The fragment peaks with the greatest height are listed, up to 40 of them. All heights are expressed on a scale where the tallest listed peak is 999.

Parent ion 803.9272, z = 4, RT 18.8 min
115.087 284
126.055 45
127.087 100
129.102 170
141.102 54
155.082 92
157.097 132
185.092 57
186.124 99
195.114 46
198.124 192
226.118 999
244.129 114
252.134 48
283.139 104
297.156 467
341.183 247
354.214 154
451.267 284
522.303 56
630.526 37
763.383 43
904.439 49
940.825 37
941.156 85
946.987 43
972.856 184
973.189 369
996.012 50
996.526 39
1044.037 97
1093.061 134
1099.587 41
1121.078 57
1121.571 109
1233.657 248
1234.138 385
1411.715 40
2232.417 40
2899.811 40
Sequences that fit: {"PQAPPAGKPQGPPPPPQGGRPPRPAQGQQPPQ": "90%"}
Calculated mass: 3211.6751 Da
Error: +1.4 ppm
Bond coverage: 8 of 31
From protein: Basic salivary proline-rich protein 4 (PRB4, P10163)
Neutral mass: 3211.680 Da
Fragment matches: b2 = 226.118; b3 = 297.156; y29(3+)+i = 973.189; internal PPAGK = 451.267; y24(2+) = 1233.657; y3 = 341.183; a2 = 198.124; y29(3+) = 972.856; internal KPQ = 354.214; y2 = 244.129; y22(2+)+i = 1121.571; internal PQG = 283.139; internal GP-CO = 127.087; internal GK = 186.124; y20(2+) = 1044.037; internal GP = 155.082; y22(2+) = 1121.078; internal GPP = 252.134; internal PP = 195.114; y18(2+) = 946.987; y30(3+) = 996.526

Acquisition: Derived from Homo sapiens. Sample conditions: run type: fraction series; material: post-mortem brain tissue; clinical group: dementia; fraction: ERLIC fraction 01. Fragmentation method: HCD.